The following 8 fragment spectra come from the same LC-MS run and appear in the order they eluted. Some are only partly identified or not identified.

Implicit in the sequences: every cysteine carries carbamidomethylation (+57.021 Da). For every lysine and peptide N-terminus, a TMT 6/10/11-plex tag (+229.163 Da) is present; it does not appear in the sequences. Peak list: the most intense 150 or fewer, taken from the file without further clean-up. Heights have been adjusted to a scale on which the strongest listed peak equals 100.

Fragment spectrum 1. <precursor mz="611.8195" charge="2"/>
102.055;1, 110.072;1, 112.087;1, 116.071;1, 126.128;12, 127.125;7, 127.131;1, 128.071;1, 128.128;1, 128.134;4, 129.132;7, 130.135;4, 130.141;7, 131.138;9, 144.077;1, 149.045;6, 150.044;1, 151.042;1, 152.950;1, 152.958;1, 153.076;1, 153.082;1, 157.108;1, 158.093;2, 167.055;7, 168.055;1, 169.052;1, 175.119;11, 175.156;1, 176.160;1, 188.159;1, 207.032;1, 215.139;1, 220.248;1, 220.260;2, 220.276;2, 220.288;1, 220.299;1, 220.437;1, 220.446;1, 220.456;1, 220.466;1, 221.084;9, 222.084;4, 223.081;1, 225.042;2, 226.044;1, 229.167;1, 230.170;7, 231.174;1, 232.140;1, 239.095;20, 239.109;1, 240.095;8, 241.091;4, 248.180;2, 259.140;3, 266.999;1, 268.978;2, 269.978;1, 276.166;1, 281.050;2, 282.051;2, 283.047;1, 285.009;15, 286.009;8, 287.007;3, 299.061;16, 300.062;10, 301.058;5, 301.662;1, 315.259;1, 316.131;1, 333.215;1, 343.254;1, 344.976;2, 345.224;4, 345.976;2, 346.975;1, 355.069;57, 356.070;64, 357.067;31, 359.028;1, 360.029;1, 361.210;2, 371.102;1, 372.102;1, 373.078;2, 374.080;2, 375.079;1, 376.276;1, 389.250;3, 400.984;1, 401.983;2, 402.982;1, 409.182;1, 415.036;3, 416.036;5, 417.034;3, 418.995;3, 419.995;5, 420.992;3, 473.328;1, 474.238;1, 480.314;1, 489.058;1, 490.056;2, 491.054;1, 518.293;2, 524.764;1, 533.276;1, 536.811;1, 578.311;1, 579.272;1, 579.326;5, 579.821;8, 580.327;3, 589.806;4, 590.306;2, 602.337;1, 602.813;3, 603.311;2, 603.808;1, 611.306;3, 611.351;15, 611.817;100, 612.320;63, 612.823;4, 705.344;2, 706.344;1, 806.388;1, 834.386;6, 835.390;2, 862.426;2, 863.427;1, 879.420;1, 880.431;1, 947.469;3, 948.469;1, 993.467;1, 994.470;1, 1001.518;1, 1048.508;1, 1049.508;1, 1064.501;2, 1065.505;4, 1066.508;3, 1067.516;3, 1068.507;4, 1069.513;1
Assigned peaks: 611.817 precursor++, 612.320 precursor++ M+1, 126.128 reporter ion, 175.119 y(1), 131.138 reporter ion, 127.125 reporter ion, 130.141 reporter ion, 230.170 whole tag, 129.132 reporter ion, 834.386 b(5), 128.134 reporter ion, 130.135 reporter ion, 612.823 precursor++ M+2, 259.140 y(2)-NH3, 602.813 precursor-H2O++, 389.250 y(3), 947.469 b(6), 705.344 b(4), 158.093 y(1)-NH3, 518.293 y(4), 361.210 b(1), 862.426 y(7), 603.311 precursor-H2O++ M+1, 835.390 b(5) M+1, 128.128 reporter ion, 112.087 R-NH3 immonium, 1048.508 b(7), 102.055 E immonium, 863.427 y(7) M+1, 603.808 precursor-H2O++ M+2, 948.469 b(6) M+1, 333.215 a(1), 706.344 b(4) M+1, 127.131 reporter ion, 806.388 a(5), 276.166 y(2), 157.108 y(1)-H2O, 231.174 whole tag M+1, 1049.508 b(7) M+1
First choice: MTNEEITR
Confidence in the match: strong

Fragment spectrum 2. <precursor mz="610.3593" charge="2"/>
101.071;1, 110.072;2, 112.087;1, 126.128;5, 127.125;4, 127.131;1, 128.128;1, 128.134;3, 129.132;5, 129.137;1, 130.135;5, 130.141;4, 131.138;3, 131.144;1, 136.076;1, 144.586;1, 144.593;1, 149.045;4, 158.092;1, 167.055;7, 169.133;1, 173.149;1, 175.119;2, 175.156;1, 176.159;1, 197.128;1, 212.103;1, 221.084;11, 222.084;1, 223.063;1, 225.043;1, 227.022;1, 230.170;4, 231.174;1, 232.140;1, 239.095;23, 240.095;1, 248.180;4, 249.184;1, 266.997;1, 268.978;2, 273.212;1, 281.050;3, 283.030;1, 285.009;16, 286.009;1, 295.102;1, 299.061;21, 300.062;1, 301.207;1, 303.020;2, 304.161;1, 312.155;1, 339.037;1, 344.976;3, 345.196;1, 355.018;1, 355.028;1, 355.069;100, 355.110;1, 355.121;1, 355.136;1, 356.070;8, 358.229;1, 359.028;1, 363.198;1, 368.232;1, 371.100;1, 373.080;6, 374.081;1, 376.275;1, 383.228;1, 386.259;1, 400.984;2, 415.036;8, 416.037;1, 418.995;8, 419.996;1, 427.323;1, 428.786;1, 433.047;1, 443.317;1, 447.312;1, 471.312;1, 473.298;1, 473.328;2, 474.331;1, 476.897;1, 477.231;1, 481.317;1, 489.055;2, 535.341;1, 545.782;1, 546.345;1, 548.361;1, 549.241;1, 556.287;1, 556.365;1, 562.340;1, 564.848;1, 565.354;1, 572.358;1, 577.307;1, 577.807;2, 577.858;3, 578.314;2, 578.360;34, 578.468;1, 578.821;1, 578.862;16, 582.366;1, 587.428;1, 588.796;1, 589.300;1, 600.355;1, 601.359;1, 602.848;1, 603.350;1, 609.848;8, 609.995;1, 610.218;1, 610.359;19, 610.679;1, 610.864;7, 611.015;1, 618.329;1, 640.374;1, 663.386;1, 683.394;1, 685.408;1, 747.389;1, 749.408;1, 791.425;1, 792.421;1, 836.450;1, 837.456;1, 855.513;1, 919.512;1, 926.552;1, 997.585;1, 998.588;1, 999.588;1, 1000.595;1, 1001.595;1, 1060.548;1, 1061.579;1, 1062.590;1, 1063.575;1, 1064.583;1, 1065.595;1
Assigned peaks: 578.360 precursor-CH4SO++, 610.359 precursor++, 578.862 precursor-CH4SO++ M+1, 610.864 precursor++ M+1, 129.132 reporter ion, 126.128 reporter ion, 130.135 reporter ion, 230.170 whole tag, 130.141 reporter ion, 127.125 reporter ion, 131.138 reporter ion, 128.134 reporter ion, 473.328 y(2), 376.275 y(1), 600.355 b(4), 301.207 b(1), 471.312 b(3), 556.365 y(3)-CH4SO, 273.212 a(1), 601.359 b(4) M+1, 358.229 b(2), 231.174 whole tag M+1, 855.513 y(6)-CH4SO, 127.131 reporter ion, 685.408 y(4)-CH4SO, 683.394 b(5)-CH4SO, 443.317 a(3), 747.389 b(5), 572.358 a(4), 128.128 reporter ion, 129.137 reporter ion, 919.512 y(6), 474.331 y(2) M+1, 749.408 y(4), 131.144 reporter ion
First choice: AGLEM[+15.9949]PK
Confidence in the match: strong

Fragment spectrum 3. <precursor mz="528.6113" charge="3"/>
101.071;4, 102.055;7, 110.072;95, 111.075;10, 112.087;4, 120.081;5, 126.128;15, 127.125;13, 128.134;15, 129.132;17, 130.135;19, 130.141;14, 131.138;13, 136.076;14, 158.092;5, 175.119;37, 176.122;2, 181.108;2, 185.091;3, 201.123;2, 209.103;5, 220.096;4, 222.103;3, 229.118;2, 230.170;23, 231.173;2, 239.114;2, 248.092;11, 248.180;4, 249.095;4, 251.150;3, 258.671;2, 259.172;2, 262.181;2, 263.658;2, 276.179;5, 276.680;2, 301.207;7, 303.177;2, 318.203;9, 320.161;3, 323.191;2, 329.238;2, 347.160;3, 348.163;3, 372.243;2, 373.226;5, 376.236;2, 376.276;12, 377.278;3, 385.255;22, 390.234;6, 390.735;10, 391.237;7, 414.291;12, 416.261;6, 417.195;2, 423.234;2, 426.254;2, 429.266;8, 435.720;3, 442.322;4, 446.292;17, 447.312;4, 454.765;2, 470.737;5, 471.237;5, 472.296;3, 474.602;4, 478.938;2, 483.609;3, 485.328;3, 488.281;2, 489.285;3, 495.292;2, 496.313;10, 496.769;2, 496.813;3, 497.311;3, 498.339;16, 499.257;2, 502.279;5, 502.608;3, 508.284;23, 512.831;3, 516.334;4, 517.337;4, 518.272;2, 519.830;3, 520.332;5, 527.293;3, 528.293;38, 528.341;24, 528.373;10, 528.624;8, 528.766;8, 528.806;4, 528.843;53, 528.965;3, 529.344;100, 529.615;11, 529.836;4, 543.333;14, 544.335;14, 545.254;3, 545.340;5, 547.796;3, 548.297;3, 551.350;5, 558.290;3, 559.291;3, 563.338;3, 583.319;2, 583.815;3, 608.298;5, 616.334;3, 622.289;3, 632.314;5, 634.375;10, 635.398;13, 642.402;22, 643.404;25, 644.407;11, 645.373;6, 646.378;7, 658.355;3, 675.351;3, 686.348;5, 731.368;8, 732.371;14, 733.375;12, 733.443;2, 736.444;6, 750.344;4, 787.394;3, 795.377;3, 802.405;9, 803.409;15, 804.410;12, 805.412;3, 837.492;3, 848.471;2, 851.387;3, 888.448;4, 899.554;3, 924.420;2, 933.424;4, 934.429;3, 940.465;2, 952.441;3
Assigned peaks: 175.119 y(1), 230.170 whole tag, 130.135 reporter ion, 129.132 reporter ion, 126.128 reporter ion, 128.134 reporter ion, 130.141 reporter ion, 136.076 Y immonium, 127.125 reporter ion, 131.138 reporter ion, 634.375 b(4), 608.298 y(6), 158.092 y(1)-NH3, 101.071 Q immonium, 933.424 y(9)-NH3, 112.087 R-NH3 immonium, 563.338 b(3), 851.387 y(8), 934.429 y(9)-NH3 M+1, 231.173 whole tag M+1, 417.195 y(8)-H2O++, 176.122 y(1) M+1, 733.443 b(5), 848.471 b(6)
First choice: YIGAVDQGTTSSR
Confidence in the match: strong
Further peaks fit a co-eluting peptide: ELAVHAGGEALER, charge 3, m/z 527.63; its peaks: 472.296 b(2), 488.281 y(4), 543.333 b(3), 642.402 b(4), 731.368 y(7), 802.405 y(8)

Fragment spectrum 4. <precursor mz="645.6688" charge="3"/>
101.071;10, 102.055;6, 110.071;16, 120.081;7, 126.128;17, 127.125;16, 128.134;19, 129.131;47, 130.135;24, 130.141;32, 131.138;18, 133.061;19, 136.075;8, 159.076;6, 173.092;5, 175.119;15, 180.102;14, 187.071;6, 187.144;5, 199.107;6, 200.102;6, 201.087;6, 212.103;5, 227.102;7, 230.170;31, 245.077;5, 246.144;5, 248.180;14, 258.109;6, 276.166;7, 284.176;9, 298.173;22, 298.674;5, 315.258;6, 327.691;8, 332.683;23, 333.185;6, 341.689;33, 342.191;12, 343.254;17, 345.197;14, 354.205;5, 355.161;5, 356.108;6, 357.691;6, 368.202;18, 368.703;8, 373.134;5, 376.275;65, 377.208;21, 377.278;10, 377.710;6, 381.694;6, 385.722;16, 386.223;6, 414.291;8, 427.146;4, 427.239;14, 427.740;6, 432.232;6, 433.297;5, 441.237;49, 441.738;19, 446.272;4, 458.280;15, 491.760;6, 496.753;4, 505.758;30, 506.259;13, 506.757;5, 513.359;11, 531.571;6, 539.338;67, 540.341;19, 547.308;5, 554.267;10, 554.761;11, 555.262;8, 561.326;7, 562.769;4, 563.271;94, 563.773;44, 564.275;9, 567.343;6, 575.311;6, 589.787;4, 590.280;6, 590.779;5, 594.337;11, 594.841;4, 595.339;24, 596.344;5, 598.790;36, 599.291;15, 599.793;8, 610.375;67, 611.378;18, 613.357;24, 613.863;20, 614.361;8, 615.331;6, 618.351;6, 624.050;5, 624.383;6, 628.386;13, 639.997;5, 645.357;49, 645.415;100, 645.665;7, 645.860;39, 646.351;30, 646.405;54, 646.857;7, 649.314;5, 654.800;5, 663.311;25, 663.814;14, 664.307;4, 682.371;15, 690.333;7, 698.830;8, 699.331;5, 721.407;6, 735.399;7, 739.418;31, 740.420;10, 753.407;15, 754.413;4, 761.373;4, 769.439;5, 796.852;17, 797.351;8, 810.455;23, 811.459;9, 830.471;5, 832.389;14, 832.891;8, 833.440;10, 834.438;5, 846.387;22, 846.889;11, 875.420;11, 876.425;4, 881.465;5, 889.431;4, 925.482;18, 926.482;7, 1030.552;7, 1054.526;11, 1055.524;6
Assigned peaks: 563.271 b(8)++, 539.338 y(2), 610.375 y(3), 376.275 y(1), 441.237 b(6)++, 129.131 reporter ion, 563.773 b(8)++ M+1, 598.790 b(9)++, 341.689 b(4)++, 130.141 reporter ion, 739.418 y(4), 230.170 whole tag, 505.758 b(7)++, 663.311 b(10)++, 595.339 b(3), 130.135 reporter ion, 810.455 y(5), 332.683 b(4)-H2O++, 298.173 b(3)++, 377.208 b(5)++, 441.738 b(6)++ M+1, 540.341 y(2) M+1, 128.134 reporter ion, 611.378 y(3) M+1, 925.482 y(6), 131.138 reporter ion, 368.202 b(5)-H2O++, 126.128 reporter ion, 110.071 H immonium, 127.125 reporter ion, 753.407 b(5), 458.280 b(2), 599.291 b(9)++ M+1, 682.371 b(4), 345.197 b(1), 663.814 b(10)++ M+1, 506.259 b(7)++ M+1, 342.191 b(4)++ M+1, 554.761 b(8)-NH3++, 1054.526 y(7), 740.420 y(4) M+1, 377.278 y(1) M+1, 554.267 b(8)-H2O++, 101.071 Q immonium, 811.459 y(5) M+1, 564.275 b(8)++ M+2, 555.262 b(8)-NH3++ M+1, 698.830 b(11)++, 136.075 Y immonium, 599.793 b(9)++ M+2, 368.703 b(5)-H2O++ M+1, 735.399 b(5)-H2O, 926.482 y(6) M+1, 645.665 precursor+++, 187.071 int(DA), 201.087 int(AE), 159.076 int(SA), 1055.524 y(7) M+1, 432.232 b(6)-H2O++, 200.102 int(AQ), 590.280 b(9)-NH3++, 721.407 y(4)-H2O, 377.710 b(5)++ M+1, 333.185 b(4)-H2O++ M+1, 102.055 E immonium, 258.109 int(QE), 567.343 a(3), 654.800 b(10)-NH3++, 596.344 b(3) M+1, 639.997 precursor-NH3+++, 373.134 int(QED), 699.331 b(11)++ M+1, 298.674 b(3)++ M+1, 245.077 int(ED), 881.465 b(6), 590.779 b(9)-NH3++ M+1, 173.092 int(AE-CO), 506.757 b(7)++ M+2, 754.413 b(5) M+1, 496.753 b(7)-H2O++, 589.787 b(9)-H2O++
First choice: DLHSAQEDAEAYK
Confidence in the match: very strong
Further peaks fit a co-eluting peptide: LM[+15.9949]GATNPENADEGTIR, charge 3, m/z 645.32; its peaks: 175.119 y(1), 446.272 y(4), 547.308 b(3), 575.311 y(5), 618.351 b(4), 761.373 y(7), 833.440 b(6), 875.420 y(8)

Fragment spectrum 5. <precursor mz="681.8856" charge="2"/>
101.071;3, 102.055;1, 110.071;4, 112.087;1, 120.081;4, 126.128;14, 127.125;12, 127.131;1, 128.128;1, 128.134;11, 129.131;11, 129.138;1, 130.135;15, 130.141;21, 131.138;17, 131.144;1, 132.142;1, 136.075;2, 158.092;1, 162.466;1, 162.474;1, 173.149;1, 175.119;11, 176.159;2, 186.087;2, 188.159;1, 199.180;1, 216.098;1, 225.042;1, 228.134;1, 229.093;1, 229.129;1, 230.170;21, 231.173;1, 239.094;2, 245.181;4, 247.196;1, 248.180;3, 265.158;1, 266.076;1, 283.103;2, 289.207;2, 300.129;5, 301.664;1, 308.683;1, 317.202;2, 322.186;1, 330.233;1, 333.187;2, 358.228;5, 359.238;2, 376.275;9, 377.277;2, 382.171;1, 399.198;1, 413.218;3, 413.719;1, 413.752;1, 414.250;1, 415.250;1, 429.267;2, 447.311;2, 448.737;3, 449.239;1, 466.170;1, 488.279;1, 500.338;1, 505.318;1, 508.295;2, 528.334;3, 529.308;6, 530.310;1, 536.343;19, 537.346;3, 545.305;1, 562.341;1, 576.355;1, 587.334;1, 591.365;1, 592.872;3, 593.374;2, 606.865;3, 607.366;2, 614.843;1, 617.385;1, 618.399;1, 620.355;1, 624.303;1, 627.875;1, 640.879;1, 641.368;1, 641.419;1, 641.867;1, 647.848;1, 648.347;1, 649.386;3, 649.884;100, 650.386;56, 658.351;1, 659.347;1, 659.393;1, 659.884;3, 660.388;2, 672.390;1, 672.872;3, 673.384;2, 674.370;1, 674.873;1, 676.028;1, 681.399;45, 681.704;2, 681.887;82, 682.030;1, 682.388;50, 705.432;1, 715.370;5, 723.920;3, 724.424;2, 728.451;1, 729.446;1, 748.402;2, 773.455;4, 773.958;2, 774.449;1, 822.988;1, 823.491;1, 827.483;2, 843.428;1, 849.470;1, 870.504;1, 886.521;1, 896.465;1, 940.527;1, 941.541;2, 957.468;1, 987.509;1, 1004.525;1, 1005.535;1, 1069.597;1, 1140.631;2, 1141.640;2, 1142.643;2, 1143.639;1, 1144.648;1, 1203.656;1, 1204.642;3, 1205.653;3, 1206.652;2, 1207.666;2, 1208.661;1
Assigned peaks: 649.884 precursor-CH4SO++, 681.887 precursor++, 650.386 precursor-CH4SO++ M+1, 682.388 precursor++ M+1, 230.170 whole tag, 130.141 reporter ion, 131.138 reporter ion, 130.135 reporter ion, 126.128 reporter ion, 127.125 reporter ion, 128.134 reporter ion, 175.119 y(1), 129.131 reporter ion, 358.228 b(1), 672.872 precursor-H2O++, 101.071 Q immonium, 528.334 b(3), 429.267 b(2), 359.238 y(3), 941.541 y(9)-CH4SO, 658.351 y(6)-CH4SO, 128.128 reporter ion, 231.173 whole tag M+1, 129.138 reporter ion, 158.092 y(1)-NH3, 1005.535 y(9), 330.233 a(1), 641.419 b(4), 102.055 E immonium, 127.131 reporter ion, 488.279 y(4), 500.338 a(3), 940.527 b(7)-CH4SO, 1004.525 b(7), 132.142 reporter ion M+1, 112.087 R-NH3 immonium, 229.129 y(2)-NH3, 131.144 reporter ion, 870.504 y(8)-CH4SO, 728.451 b(5), 987.509 b(7)-NH3
First choice: QAVLSM[+15.9949]ELAR
Confidence in the match: strong

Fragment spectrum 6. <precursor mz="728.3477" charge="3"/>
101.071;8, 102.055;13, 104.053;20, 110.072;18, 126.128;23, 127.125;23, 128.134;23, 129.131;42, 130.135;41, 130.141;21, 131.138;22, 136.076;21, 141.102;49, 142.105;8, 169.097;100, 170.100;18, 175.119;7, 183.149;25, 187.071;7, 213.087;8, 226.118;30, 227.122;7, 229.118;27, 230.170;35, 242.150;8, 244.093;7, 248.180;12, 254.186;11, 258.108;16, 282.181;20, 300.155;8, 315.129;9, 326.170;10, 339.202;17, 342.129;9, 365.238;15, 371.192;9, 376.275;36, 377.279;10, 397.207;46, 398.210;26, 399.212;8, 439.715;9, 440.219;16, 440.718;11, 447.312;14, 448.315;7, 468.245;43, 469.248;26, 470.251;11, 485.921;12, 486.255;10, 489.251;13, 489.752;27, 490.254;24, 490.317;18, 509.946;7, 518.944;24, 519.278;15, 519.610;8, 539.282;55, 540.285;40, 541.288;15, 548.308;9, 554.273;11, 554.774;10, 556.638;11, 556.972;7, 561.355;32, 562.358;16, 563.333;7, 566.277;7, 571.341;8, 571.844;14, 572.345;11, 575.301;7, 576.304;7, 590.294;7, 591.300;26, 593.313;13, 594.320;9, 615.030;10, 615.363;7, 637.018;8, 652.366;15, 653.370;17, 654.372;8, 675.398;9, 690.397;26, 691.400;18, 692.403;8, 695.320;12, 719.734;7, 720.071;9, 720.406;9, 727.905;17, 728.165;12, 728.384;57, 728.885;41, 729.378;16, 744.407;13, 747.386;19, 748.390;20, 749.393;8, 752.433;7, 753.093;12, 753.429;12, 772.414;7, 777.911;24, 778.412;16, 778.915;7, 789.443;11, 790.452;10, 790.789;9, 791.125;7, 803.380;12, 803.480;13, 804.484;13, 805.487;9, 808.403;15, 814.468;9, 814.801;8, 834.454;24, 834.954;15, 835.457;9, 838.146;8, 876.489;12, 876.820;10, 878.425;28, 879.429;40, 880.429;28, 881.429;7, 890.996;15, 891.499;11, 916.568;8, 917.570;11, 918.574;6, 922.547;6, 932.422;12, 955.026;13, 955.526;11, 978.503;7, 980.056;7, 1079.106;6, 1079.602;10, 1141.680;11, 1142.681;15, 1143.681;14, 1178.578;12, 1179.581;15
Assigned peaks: 129.131 reporter ion, 130.135 reporter ion, 230.170 whole tag, 591.300 b(3), 128.134 reporter ion, 126.128 reporter ion, 127.125 reporter ion, 131.138 reporter ion, 130.141 reporter ion, 104.053 M immonium, 808.403 y(6), 102.055 E immonium, 744.407 y(6)-CH4SO, 695.320 y(5), 932.422 b(6), 803.380 b(5), 566.277 y(4), 175.119 y(1)
First choice: EMTPDEAGDSLLEMM[+15.9949]LR
Confidence in the match: weak
Other possibilities: EMTPDEAGDSLLEM[+15.9949]MLR, very weak

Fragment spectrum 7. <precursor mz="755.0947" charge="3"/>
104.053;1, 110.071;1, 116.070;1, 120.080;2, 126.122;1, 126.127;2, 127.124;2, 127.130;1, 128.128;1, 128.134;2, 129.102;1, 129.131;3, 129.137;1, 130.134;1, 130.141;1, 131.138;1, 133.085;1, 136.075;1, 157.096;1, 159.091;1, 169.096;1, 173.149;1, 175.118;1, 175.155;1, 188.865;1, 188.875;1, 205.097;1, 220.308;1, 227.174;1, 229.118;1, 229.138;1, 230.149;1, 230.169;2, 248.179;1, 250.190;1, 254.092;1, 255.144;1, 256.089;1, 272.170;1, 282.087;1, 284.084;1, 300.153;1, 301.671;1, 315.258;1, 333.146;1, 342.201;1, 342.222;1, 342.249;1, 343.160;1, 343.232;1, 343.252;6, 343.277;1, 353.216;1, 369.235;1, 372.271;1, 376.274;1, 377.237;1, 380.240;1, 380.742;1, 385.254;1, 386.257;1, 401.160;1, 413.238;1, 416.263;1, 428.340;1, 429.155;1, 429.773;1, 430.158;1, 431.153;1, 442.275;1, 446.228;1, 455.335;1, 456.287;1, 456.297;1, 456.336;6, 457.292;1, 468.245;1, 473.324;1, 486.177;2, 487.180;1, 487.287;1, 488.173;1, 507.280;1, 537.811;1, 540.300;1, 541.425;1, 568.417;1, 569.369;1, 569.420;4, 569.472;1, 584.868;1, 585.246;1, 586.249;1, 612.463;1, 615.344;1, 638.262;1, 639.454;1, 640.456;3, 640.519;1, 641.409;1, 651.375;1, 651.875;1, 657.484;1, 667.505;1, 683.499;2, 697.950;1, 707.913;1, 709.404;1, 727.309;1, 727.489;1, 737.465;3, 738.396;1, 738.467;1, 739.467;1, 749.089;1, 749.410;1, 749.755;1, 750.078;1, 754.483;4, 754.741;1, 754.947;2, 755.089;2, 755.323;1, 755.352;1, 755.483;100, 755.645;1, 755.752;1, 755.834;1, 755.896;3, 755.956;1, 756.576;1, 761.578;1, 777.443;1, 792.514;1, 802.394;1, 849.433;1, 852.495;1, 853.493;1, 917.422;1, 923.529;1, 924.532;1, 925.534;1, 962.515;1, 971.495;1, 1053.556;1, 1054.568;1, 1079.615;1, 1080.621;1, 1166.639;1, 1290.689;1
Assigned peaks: 129.131 reporter ion, 230.169 whole tag, 128.134 reporter ion, 120.080 F immonium, 755.089 precursor+++, 126.127 reporter ion, 127.124 reporter ion, 130.134 reporter ion, 130.141 reporter ion, 131.138 reporter ion, 175.118 y(1), 380.240 b(3)++, 159.091 W immonium, 487.287 b(5)++, 651.375 b(8)++, 749.410 precursor-NH3+++, 537.811 b(6)++, 849.433 y(6), 651.875 b(8)++ M+1, 749.089 precursor-H2O+++, 129.137 reporter ion, 962.515 y(7), 1290.689 y(10), 380.742 b(3)++ M+1, 126.122 reporter ion, 128.128 reporter ion, 707.913 b(9)++, 127.130 reporter ion, 429.773 b(4)++
First choice: KGDVDTLNIFNNWIR
Confidence in the match: strong

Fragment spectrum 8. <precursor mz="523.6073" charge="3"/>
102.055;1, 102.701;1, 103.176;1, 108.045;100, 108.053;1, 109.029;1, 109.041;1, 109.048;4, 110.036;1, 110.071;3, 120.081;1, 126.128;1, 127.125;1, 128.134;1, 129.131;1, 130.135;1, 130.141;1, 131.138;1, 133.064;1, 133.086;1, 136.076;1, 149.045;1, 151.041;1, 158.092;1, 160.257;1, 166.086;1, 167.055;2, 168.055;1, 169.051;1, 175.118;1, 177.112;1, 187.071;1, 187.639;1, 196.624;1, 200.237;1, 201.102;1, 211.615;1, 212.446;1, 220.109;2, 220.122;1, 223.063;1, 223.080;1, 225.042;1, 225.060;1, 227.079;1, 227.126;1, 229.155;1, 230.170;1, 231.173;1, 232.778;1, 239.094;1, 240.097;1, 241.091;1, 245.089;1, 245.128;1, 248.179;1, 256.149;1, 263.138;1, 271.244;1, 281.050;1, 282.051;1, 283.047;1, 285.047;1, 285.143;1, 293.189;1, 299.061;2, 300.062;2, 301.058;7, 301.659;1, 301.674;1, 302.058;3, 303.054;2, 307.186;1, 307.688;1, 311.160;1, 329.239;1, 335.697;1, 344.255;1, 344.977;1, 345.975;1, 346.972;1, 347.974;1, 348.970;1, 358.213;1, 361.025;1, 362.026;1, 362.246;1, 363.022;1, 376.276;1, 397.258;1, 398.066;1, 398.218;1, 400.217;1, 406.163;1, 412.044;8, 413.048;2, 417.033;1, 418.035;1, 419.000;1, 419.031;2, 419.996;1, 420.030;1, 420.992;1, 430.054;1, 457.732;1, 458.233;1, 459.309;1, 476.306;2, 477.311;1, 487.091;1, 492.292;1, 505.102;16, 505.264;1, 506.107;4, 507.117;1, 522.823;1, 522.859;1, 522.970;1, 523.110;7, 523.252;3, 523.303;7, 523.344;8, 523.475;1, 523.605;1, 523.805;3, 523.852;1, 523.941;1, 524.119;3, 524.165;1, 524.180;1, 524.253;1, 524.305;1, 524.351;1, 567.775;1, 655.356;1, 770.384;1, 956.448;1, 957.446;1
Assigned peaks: 110.071 H immonium, 476.306 b(2), 307.186 b(3)++, 129.131 reporter ion, 131.138 reporter ion, 126.128 reporter ion, 457.732 b(6)++, 127.125 reporter ion, 175.118 y(1), 120.081 F immonium, 130.141 reporter ion, 230.170 whole tag, 130.135 reporter ion, 956.448 y(8), 128.134 reporter ion, 523.605 precursor+++, 655.356 y(5), 492.292 y(4), 329.239 b(1), 335.697 b(4)++, 770.384 y(6), 307.688 b(3)++ M+1, 136.076 Y immonium, 523.941 precursor+++ M+1, 400.217 b(5)++, 957.446 y(8) M+1, 477.311 b(2) M+1, 231.173 whole tag M+1, 567.775 b(8)++, 158.092 y(1)-NH3, 102.055 E immonium, 458.233 b(6)++ M+1
First choice: VFHGEDYGFLR
Confidence in the match: strong

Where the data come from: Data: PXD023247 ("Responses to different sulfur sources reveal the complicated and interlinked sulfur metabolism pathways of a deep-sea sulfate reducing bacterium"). Organism of origin: Oceanidesulfovibrio marinus. Sample details: run type: fraction series; strain: CS1; material: cells. Proteins were subjected to digestion with trypsin. Acquisition: HCD on Q Exactive Plus.